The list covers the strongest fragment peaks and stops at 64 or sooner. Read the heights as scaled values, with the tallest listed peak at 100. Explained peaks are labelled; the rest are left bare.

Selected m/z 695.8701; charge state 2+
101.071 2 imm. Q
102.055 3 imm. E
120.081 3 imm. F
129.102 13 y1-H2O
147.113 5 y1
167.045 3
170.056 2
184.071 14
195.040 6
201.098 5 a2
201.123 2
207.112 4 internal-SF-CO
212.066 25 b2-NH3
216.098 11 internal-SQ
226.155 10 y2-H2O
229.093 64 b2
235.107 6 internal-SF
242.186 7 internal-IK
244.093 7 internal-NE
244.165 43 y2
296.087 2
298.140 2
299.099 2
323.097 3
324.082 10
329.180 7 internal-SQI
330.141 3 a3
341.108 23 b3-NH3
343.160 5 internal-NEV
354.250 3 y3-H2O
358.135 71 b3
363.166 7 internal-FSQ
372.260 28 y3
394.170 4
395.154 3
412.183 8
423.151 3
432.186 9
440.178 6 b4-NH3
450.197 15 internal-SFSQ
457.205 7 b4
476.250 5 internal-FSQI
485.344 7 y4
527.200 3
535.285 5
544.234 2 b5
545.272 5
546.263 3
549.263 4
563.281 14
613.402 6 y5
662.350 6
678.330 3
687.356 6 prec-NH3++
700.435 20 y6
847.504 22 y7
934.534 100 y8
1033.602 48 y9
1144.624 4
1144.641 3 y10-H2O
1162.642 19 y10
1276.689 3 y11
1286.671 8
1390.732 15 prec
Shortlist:
* NNEVSFSQIKPK (near certain, 99%)
Elemental formula: C61H99N17O20 | Calculated mass: 1389.7252 Da | Bond coverage: 11 of 11 | Order not shown by the fragments: none

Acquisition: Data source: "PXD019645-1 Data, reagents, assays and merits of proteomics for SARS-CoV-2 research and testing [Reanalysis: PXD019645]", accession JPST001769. Digestion protease: trypsin. The instrument was Orbitrap Fusion Lumos.